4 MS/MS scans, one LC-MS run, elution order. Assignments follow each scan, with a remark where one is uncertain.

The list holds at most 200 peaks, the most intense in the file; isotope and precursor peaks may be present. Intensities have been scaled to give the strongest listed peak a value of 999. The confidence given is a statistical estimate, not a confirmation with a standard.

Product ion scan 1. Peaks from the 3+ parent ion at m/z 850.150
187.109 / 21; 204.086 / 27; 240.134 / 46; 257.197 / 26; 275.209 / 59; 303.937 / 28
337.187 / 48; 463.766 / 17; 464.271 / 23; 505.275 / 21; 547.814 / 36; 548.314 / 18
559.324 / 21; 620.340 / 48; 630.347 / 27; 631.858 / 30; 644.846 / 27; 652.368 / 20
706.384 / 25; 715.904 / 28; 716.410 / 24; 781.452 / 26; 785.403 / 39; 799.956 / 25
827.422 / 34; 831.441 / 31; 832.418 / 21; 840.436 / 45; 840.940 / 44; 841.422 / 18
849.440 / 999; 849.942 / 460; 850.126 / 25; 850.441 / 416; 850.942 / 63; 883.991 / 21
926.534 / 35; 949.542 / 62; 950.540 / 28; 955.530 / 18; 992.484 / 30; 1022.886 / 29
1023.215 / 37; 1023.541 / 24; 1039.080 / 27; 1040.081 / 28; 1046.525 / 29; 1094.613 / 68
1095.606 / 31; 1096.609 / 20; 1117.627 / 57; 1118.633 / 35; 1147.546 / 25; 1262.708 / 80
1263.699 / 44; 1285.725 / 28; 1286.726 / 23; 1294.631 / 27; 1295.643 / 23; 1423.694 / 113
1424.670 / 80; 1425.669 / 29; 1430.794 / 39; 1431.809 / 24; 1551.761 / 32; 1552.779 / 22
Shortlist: {"DVKKPAAAPAPAPAPAPAPAKPKEEK via the M+1 peak": "90%"}
Assignments: y5 630.347 | y8 926.534 | y8^2+ 463.766 | y10 1094.613 | y10^2+ 547.814 | y12 1262.708 | y12^2+ 631.858 | y14 1430.794 | y14^2+ 715.904 | y16^2+ 799.956 | y18^2+ 883.991 | y22^2+ 1039.080 | b8 781.452 | b10 949.542 | b12 1117.627 | b12^2+ 559.324 | b14 1285.725 | a2 187.109 | int(PAA) 240.134 | int(APAP) 337.187 | int(PAPAPA) 505.275 | y8^2+ 13C 464.271 | y10^2+ 13C 548.314 | y14^2+ 13C 716.410 | b10 13C 950.540 | b12 13C 1118.633 | b14 13C 1286.726 | y14 13C 1431.809

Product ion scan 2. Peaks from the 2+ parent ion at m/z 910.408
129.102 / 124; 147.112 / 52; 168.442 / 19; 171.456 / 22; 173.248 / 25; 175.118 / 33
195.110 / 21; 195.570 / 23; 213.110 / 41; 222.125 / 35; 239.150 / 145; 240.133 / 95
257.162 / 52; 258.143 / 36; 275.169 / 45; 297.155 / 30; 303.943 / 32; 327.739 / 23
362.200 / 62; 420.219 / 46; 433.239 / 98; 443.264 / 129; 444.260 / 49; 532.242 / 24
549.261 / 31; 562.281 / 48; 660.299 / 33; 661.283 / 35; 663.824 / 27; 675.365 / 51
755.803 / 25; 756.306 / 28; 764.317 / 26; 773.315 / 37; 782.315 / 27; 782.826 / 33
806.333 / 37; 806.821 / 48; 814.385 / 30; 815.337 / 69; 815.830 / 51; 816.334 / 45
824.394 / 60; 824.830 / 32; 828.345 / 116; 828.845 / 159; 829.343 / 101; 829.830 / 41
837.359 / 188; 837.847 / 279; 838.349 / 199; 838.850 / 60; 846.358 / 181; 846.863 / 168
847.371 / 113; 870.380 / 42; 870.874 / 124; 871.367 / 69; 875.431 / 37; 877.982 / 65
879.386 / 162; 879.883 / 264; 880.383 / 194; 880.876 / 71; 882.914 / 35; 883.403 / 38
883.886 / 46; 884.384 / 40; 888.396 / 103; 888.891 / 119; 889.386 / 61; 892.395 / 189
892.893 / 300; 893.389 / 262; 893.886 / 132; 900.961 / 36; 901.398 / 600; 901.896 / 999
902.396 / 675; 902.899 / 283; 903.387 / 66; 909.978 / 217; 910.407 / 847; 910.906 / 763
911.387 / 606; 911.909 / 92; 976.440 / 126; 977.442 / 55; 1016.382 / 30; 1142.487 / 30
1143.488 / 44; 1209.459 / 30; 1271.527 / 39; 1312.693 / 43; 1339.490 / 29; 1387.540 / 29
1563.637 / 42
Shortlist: {"QKYEETQAELEASQK + a potassium ion in place of a proton (+37.956 Da) (site open)": "90%"}
Assignments: y1 147.112 | y2 275.169 | y3 362.200 | y4 433.239 | y5 562.281 | y6 675.365 | y8 875.431 | y11 1271.527 | y13 1563.637 | y13^2+ 782.315 | y14^2+ 846.358 | b2 257.162 | b3 420.219 | b4 549.261 | b8 1016.382 | b11 1387.540 | b13^2+ 773.315 | b14^2+ 837.359 | y1-H2O 129.102 | y2-NH3 258.143 | y14-NH3^2+ 837.847 | b2-H2O 239.150 | b2-NH3 240.133 | b4-NH3 532.242 | b13-H2O^2+ 764.317 | b14-H2O^2+ 828.345 | b14-NH3^2+ 828.845 | prec-H2O^2+ 901.398 | prec-NH3^2+ 901.896 | prec^2+ 910.407 | b14-NH3^2+ 13C 829.343 | y14-NH3^2+ 13C 838.349 | y14-NH3^2+ 13C2 838.850 | y14^2+ 13C 846.863 | y14^2+ 13C2 847.371 | prec-NH3^2+ 13C 902.396 | prec-NH3^2+ 13C2 902.899 | prec^2+ 13C 910.906

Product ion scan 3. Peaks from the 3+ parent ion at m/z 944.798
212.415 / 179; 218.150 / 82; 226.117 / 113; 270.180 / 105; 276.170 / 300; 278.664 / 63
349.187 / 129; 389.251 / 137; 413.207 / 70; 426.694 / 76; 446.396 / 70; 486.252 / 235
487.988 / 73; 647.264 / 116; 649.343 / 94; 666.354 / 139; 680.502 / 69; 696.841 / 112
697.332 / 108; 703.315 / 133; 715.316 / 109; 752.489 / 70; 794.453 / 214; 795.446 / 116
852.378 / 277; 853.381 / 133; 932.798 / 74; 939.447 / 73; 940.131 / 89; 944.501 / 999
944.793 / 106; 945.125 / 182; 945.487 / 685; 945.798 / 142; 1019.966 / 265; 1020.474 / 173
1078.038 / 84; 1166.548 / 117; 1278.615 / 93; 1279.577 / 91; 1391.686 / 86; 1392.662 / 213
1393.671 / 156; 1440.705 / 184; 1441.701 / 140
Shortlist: {"FKLNYKPQEEYPDLSKHNN[Deamidated]HMAK": "65%", "FKLNYKPQEEYPDLSKHN[Deamidated]NHMAK": "25%"}
The peaks do not settle the modification site.
Assignments under the best match: y2 218.150 | y3 349.187 | y4 486.252 | y6 715.316 | y7 852.378 | y7^2+ 426.694 | y12 1392.662 | y12^2+ 696.841 | y17^2+ 1019.966 | b2 276.170 | b3 389.251 | b5 666.354 | b6 794.453 | b11 1440.705 | y11-NH3 1278.615 | b5-NH3 649.343 | prec^3+ 944.793 | int(PQ) 226.117 | int(PQEEY) 647.264 | y7 13C 853.381 | prec^3+ 13C 945.125 | y17^2+ 13C 1020.474 | y12 13C 1393.671 | b11 13C 1441.701

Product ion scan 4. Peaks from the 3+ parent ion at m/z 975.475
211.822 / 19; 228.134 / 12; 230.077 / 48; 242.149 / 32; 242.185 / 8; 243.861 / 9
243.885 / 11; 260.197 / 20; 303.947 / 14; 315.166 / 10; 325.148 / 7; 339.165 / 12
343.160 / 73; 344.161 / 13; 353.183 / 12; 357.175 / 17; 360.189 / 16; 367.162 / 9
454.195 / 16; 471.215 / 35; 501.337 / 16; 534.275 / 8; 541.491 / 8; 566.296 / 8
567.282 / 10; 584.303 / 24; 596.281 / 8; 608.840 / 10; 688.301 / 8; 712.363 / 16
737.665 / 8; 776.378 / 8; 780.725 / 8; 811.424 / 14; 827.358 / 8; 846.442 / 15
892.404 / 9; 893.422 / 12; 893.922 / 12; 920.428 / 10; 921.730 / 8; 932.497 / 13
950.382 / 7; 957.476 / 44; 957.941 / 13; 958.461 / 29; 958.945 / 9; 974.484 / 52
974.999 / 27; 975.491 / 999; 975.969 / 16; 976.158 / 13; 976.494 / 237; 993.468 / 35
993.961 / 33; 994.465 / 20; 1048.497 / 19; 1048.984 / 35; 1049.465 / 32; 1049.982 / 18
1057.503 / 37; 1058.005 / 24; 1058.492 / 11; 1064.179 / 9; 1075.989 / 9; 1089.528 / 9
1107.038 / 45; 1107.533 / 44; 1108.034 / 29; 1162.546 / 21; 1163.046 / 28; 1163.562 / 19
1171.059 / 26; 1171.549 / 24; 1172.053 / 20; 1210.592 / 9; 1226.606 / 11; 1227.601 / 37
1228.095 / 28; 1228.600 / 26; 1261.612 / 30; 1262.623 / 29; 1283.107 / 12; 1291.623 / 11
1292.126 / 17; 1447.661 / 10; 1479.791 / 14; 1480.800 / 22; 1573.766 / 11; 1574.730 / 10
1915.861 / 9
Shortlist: {"NDLQLQVQAEAD[Dehydrated]GLADAEERC[Carbamidomethyl]DQLIK": "70%", "NDLQLQVQAEADGLAD[Dehydrated]AEERC[Carbamidomethyl]DQLIK": "10%"}
The peaks do not settle the modification site.
Assignments under the best match: y2 260.197 | y4 501.337 | y7 932.497 | y10 1261.612 | y12 1447.661 | y16^2+ 893.422 | y17^2+ 957.941 | y18^2+ 993.468 | y19^2+ 1057.503 | y20^2+ 1107.038 | y21^2+ 1171.059 | y22^2+ 1227.601 | y23^2+ 1291.623 | b2 230.077 | b3 343.160 | b4 471.215 | b5 584.303 | b6 712.363 | b7 811.424 | b11 1210.592 | y2-H2O 242.185 | y19-H2O^2+ 1048.497 | y19-NH3^2+ 1048.984 | y21-NH3^2+ 1162.546 | y23-NH3^2+ 1283.107 | b3-H2O 325.148 | b4-NH3 454.195 | b5-H2O 566.296 | b5-NH3 567.282 | a3 315.166 | int(QV) 228.134 | int(LQ) 242.149 | int(AD[Dehydrated]GL) 339.165 | int(DLQ) 357.175 | b3 13C 344.161 | y16^2+ 13C 893.922 | y18^2+ 13C 993.961 | y18^2+ 13C2 994.465 | y19^2+ 13C 1058.005 | y20^2+ 13C 1107.533 | y20^2+ 13C2 1108.034 | y21-NH3^2+ 13C 1163.046 | y22^2+ 13C 1228.095 | y22^2+ 13C2 1228.600 | y10 13C 1262.623 | y23^2+ 13C 1292.126

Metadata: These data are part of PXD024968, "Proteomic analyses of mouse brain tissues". The specimen is from Mus musculus. The sample was digested using trypsin. The spectra come from Q Exactive HF, and fragmentation was by HCD.